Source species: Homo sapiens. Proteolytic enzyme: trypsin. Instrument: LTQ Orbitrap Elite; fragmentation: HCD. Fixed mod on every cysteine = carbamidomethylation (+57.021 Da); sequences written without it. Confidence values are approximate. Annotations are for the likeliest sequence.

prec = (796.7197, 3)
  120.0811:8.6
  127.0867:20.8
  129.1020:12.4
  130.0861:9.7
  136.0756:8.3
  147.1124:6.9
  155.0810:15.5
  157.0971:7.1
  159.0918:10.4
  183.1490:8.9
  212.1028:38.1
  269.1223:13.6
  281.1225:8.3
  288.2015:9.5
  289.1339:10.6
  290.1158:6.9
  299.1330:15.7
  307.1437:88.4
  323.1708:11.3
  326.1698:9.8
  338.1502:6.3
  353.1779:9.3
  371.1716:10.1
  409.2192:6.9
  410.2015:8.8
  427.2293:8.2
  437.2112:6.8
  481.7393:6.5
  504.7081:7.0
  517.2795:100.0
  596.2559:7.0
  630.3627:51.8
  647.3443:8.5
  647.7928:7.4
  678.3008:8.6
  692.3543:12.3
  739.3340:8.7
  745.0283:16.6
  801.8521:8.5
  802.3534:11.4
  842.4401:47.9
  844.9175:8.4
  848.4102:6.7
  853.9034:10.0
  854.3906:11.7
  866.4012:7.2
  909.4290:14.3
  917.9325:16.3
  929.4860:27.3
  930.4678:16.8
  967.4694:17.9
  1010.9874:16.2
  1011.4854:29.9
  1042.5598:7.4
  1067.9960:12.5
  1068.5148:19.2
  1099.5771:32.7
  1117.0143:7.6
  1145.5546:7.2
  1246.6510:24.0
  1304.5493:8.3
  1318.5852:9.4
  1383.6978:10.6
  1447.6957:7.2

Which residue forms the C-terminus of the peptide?
Lysine (K).

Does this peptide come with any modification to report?
No, none.

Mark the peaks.
| m/z | ion |
|---|---|
| 120.0811 | Imm-F |
| 127.0867 | int(GP-CO) |
| 129.1020 | a2 |
| 130.0861 | y1-NH3 |
| 136.0756 | Imm-Y |
| 147.1124 | y1 |
| 155.0810 | int(GP) |
| 157.0971 | b2 |
| 212.1028 | int(PN) |
| 269.1223 | int(GPN) |
| 281.1225 | int(PNS-H2O) |
| 289.1339 | y2-H2O |
| 290.1158 | y2-NH3 |
| 299.1330 | int(PNS) |
| 307.1437 | y2 |
| 326.1698 | int(PDL) |
| 371.1716 | int(PIC) |
| 437.2112 | b5-H2O |
| 517.2795 | y4 |
| 630.3627 | y5 |
| 692.3543 | y12²⁺ |
| 842.4401 | y7 |
| 853.9034 | y14²⁺ |
| 909.4290 | y15-NH3²⁺ |
| 917.9325 | y15²⁺ |
| 929.4860 | y8 |
| 967.4694 | y16²⁺ |
| 1010.9874 | y17²⁺ |
| 1011.4854 | y17²⁺ M+1 |
| 1042.5598 | y9 |
| 1067.9960 | y18²⁺ |
| 1099.5771 | y10 |
| 1246.6510 | y11 |
| 1383.6978 | y12 |

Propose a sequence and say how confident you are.
VGPNSVQCYHFGLSPDLPICK [99%]

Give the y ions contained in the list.
y1, y2, y4, y5, y7, y8, y9, y10, y11, y12, y14, y15, y16, y17 and y18.

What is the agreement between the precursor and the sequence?
The computed m/z is 796.7207; the error is therefore -1.2 ppm.

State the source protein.
Complement factor H (CFH, P08603), residues 604 to 624.